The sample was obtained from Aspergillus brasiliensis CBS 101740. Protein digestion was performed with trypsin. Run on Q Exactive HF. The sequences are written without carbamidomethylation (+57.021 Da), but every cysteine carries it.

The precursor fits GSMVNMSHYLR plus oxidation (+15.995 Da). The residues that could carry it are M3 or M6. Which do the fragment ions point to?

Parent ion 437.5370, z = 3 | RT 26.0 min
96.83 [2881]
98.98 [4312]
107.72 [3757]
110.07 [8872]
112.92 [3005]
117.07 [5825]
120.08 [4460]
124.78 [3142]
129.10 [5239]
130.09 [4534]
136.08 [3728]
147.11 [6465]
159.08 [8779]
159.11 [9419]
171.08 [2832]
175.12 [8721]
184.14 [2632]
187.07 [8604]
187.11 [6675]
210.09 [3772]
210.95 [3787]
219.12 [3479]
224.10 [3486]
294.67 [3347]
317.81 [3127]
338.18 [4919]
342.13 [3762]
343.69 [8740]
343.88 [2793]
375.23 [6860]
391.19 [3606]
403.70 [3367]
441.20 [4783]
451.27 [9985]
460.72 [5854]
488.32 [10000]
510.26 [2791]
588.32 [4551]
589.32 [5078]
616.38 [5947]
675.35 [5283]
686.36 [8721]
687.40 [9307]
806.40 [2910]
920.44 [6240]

site: M3 | peptide: GSM(ox)VNMSHYLR. Ion evidence (y6 2+ at 403.70, y7 2+ at 460.72 and y7 at 920.44) fits M3, not M6.

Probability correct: 0.99
What each peak is: 110.07 [immonium H]; 117.07 [a2]; 136.08 [immonium Y]; 175.12 [y1]; 294.67 [y4 2+]; 338.18 [y5 2+]; 403.70 [y6 2+]; 451.27 [y3]; 460.72 [y7 2+]; 510.26 [y8 2+]; 588.32 [y4]; 675.35 [y5]; 806.40 [y6]; 920.44 [y7]